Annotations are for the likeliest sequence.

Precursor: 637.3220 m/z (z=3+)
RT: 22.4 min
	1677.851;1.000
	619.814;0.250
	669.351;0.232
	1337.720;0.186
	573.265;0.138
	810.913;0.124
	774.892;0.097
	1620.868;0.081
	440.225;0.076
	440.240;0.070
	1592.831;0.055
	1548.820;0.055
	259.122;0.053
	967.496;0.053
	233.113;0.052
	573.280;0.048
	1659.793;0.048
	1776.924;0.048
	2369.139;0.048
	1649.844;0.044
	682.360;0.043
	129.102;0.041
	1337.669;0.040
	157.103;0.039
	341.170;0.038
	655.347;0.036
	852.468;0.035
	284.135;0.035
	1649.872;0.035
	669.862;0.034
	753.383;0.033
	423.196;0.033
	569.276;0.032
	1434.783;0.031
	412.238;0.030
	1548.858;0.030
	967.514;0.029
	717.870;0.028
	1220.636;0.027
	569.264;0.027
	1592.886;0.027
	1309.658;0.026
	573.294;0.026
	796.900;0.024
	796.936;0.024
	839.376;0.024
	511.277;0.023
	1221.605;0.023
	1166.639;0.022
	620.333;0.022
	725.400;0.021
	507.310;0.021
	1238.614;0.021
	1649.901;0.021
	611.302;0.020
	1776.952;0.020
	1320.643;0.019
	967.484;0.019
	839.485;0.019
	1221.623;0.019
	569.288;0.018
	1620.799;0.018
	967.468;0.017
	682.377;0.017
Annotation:
233.113 y2
284.135 int PW
423.196 b4-NH3
440.225 b4
569.264 b5
573.265 y5
611.302 b11-NH3++
619.814 b11++
669.351 b12++
669.862 b12++ M+1
682.360 b6
717.870 b13++
725.400 a7
753.383 b7
810.913 b14++
852.468 b8
967.484 b9
1220.636 b11-H2O
1221.605 b11-NH3
1221.623 b11-H2O M+1
1238.614 b11
1320.643 b12-NH3
1337.669 b12
1434.783 b13
1592.831 a14
1620.799 b14
1649.844 a15
1659.793 b15-H2O
1677.851 b15
1776.924 b16
Proposed peptide: RPADEIAVDRDVPWGVD (confident, 99%)
Molecular formula: C83H128N24O28
Monoisotopic mass: 1908.9330 Da
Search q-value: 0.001
Species: Homo sapiens
Neutral mass: 1908.944 Da
Order taken from the database: R1-D4, R10-D11

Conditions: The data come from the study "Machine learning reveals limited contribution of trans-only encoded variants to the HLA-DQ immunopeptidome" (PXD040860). Material from Homo sapiens was analysed. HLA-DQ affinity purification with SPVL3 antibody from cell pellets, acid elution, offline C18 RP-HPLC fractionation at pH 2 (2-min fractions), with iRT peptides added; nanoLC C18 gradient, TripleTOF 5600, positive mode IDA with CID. The spectra come from peptides that were not subjected to protease digestion. Instrument of acquisition: TripleTOF 5600.